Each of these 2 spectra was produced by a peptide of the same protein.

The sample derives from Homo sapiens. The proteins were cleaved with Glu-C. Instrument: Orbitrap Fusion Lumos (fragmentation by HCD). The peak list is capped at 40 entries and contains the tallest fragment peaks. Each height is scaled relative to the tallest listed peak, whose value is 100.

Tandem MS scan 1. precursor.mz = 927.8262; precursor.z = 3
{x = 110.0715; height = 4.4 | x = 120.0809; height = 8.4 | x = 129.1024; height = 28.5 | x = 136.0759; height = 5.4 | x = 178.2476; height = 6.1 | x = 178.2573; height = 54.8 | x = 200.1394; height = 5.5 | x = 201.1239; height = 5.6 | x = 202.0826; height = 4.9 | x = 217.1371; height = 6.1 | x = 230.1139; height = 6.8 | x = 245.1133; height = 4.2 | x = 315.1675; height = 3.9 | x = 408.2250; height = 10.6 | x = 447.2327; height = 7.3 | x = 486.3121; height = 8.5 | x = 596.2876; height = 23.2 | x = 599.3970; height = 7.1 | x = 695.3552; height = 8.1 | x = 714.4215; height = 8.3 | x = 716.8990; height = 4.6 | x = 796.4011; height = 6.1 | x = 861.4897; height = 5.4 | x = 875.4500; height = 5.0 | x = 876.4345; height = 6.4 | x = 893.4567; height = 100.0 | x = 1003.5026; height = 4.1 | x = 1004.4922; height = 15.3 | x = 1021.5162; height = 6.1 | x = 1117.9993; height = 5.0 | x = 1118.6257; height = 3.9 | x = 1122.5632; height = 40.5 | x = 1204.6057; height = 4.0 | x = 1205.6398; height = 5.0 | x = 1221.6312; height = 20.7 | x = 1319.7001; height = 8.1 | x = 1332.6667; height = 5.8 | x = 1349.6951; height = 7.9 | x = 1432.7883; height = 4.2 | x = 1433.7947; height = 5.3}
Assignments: {"y3 +NFK": 408.2250, "y5 +GM": 596.2876, "y6 +V": 695.3552, "y7 +T": 796.4011, "y8 +P": 893.4567, "y8++": 447.2327, "y9 +Q": 1021.5162, "y10 +T": 1122.5632, "y11 +V": 1221.6312, "y12 +Q": 1349.6951, "b4": 486.3121, "b5 +L": 599.3970, "b6 +D": 714.4215, "b7 +F": 861.4897, "b10 +GSL": 1118.6257, "b12 +SN": 1319.7001, "b13 +L": 1432.7883, "b13++": 716.8990, "y1-H2O": 129.1024, "y8-H2O": 875.4500, "y8-NH3": 876.4345, "y9-H2O": 1003.5026, "y9-NH3": 1004.4922, "y11-NH3": 1204.6057, "y12-NH3": 1332.6667, "a2": 217.1371, "internal-SL": 201.1239, "internal-SN": 202.0826, "internal-TQ": 230.1139, "internal-LSN": 315.1675, "immonium F": 120.0809, "b13 iso1": 1433.7947}
Rank 1: MLKLLDFGSLSNLQVTQPTVGMNFK
Confidence: secure, 99%
Runners-up: none

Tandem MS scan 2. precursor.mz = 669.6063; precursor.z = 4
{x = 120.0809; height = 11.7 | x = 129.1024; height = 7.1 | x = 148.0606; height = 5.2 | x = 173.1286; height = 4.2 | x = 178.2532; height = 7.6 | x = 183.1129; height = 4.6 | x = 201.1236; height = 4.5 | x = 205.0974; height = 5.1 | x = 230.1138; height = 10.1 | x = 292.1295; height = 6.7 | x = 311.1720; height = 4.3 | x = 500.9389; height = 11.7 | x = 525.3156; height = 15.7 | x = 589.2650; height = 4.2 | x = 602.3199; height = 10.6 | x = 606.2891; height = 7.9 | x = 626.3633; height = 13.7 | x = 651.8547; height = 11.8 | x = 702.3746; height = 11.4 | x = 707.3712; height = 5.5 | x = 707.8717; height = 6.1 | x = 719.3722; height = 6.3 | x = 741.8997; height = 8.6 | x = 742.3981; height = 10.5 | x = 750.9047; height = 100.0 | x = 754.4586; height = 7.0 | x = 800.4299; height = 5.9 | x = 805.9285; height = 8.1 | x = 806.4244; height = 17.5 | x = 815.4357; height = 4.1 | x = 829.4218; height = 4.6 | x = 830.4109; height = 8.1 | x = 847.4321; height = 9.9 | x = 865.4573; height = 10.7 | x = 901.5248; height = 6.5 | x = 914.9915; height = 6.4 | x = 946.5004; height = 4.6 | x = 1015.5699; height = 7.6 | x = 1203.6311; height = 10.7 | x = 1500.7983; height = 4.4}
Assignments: {"y5": 525.3156, "y6 +T": 626.3633, "y7 +K": 754.4586, "y8 +F": 901.5248, "y9 +N": 1015.5699, "y11 +GM": 1203.6311, "y11++": 602.3199, "y12++ +V": 651.8547, "y13++ +T": 702.3746, "y14 +P": 1500.7983, "y14++": 750.9047, "y14+++": 500.9389, "y16++ +TQ": 865.4573, "y17++ +V": 914.9915, "b2 +FG": 205.0974, "b3 +S": 292.1295, "b6 +LSN": 606.2891, "b7 +L": 719.3722, "b8 +Q": 847.4321, "b9 +V": 946.5004, "y14-H2O++": 741.8997, "y14-NH3++": 742.3981, "y15-H2O++": 805.9285, "y15-NH3++": 806.4244, "b6-NH3": 589.2650, "b8-H2O": 829.4218, "b8-NH3": 830.4109, "internal-SL-CO": 173.1286, "internal-SL-H2O": 183.1129, "internal-SL": 201.1236, "internal-TQ": 230.1138, "immonium F": 120.0809}
Rank 1: FGSLSNLQVTQPTVGMNFKTPRGPV
Confidence: secure, 99%
Runners-up: none

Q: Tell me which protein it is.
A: Small ribosomal subunit protein eS17 (RPS17, P08708).

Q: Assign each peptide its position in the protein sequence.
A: MLKLLDFGSLSNLQVTQPTVGMNFK (105-129), FGSLSNLQVTQPTVGMNFKTPRGPV (111-135).

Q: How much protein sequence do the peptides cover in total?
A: 31 of 135 amino acid residues (23%).